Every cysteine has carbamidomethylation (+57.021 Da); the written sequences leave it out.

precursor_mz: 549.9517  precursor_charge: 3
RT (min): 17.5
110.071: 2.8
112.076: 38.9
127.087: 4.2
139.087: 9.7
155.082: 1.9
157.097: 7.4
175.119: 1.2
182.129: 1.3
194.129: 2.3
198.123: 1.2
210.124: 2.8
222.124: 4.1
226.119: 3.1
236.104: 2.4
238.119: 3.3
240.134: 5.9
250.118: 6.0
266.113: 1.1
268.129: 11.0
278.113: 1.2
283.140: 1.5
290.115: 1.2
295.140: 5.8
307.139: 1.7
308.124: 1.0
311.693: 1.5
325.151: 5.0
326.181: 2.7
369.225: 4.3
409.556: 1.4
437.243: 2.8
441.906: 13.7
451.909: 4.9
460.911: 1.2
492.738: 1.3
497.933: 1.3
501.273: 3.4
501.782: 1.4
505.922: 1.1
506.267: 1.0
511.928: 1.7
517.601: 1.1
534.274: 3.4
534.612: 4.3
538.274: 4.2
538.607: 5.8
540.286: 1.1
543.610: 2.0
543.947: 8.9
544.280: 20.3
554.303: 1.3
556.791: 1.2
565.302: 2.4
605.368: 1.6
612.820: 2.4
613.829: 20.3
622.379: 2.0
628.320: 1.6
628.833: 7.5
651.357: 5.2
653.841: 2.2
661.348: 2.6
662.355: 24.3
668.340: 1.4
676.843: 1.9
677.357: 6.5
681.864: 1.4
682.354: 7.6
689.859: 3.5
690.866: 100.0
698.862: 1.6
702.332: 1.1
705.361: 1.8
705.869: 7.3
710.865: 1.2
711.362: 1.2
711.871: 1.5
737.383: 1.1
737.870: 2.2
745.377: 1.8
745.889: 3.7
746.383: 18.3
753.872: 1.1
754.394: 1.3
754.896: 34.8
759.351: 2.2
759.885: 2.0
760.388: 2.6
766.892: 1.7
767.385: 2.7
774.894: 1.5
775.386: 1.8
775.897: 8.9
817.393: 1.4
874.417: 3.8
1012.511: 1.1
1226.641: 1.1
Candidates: {"[Acetyl]-PQGPPQQGGHPRPPR": 0.99}
PTMs: acetylation on the N-terminus
Molecular formula: C71H110N26O20
Calculated mass: 1646.8390 Da
Precursor error: -3.5 ppm
Explained intensity: 67%
Protein match: Salivary acidic proline-rich phosphoprotein 1/2 (PRH1, P02810)
Position in protein: 108-122
Species: Homo sapiens
Residues the ladder does not order: G8-H10, P11-R12
Fragment annotation: 110.071 (immonium H), 112.076 (a1), 127.087 (internal GP-CO), 155.082 (internal GP), 175.119 (y1), 198.123 (internal PQ-CO), 226.119 (internal PQ), 240.134 (a2), 250.118 (b2-H2O), 268.129 (b2), 283.140 (internal QGP), 307.139 (b3-H2O), 308.124 (b3-NH3), 311.693 (y5++), 325.151 (b3), 369.225 (y3), 437.243 (y8++), 441.906 (y12+++), 460.911 (y13+++), 501.273 (y9++), 543.947 (parent-H2O+++), 544.280 (parent-NH3+++), 556.791 (y10-NH3++), 565.302 (y10++), 613.829 (y11++), 622.379 (y5), 653.841 (y12-NH3++), 662.355 (y12++), 682.354 (y13-NH3++), 690.866 (y13++), 746.383 (y14-NH3++), 754.896 (y14++), 1226.641 (y11)

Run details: The analysed material came from Homo sapiens. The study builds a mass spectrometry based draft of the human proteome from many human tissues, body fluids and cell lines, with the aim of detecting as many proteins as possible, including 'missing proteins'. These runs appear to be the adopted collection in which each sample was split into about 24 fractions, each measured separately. Proteins were proteolysed with trypsin. These are HCD spectra.